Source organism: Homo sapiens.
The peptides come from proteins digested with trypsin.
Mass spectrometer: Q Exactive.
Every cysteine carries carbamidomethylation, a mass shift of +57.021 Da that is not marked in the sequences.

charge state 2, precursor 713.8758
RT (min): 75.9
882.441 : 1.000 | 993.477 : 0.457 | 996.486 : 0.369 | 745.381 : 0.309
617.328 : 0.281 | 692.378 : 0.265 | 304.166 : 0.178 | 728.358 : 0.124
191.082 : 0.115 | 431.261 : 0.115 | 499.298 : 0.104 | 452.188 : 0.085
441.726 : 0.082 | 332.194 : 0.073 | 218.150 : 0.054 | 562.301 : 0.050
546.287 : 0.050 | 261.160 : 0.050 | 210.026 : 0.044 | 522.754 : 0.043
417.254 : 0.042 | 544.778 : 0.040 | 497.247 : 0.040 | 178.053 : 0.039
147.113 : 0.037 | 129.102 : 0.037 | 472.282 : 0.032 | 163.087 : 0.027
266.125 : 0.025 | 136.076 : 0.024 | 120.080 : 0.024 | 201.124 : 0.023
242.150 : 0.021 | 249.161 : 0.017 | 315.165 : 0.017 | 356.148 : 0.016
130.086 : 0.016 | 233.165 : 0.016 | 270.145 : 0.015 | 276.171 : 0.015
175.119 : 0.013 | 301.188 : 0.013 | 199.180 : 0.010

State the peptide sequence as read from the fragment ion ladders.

The precursor at m/z 713.8758 with charge 2+ has a neutral mass of 1425.737 Da.

From a start of water plus a proton (19.018), the y ions read from the C-terminal end:
y1 147.113: +128.095 = K
y2 218.150: +71.037 = A
y3 332.194: +114.044 = N
y4 431.261: +99.067 = V
y5 546.287: +115.026 = D
y6 617.328: +71.041 = A
y7 745.381: +128.053 = Q
y8 882.441: +137.060 = H
Remainder from the last y ion to MH+: 544.30 = a gap that this step does not resolve

Reading the b ions from the N-terminus, with a proton (1.007) as the start:
b1 191.082: +190.075 = F with the terminal +43.01
b2 304.166: +113.084 = L/I
b3 417.254: +113.088 = L/I
b ion 996.486: +579.232 = a gap that this step does not resolve

b 417.254 plus y 882.441 differs from the neutral mass plus two protons by 128.06 = Q

Peptide matched to the spectrum: [+43.0058]-FLLQHQADVNAK, computed mass 1425.736 Da. The mass differences alone cannot distinguish L from I.

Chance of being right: 90%
Assigned peaks: 147.113 (y1), 218.150 (y2), 332.194 (y3), 431.261 (y4), 546.287 (y5), 617.328 (y6), 745.381 (y7), 882.441 (y8), 441.726 (y8(2+)), 562.301 (y10(2+)), 191.082 (b1), 304.166 (b2), 417.254 (b3), 996.486 (b8), 129.102 (y1-18), 130.086 (y1-17), 201.124 (y2-17), 315.165 (y3-17), 728.358 (y7-17), 993.477 (y9-17), 497.247 (y9-17(2+)), 163.087 (a1), 276.171 (a2), 242.150 (internal-LQ), 266.125 (internal-QH), 452.188 (internal-HQAD), 120.080 (imm F)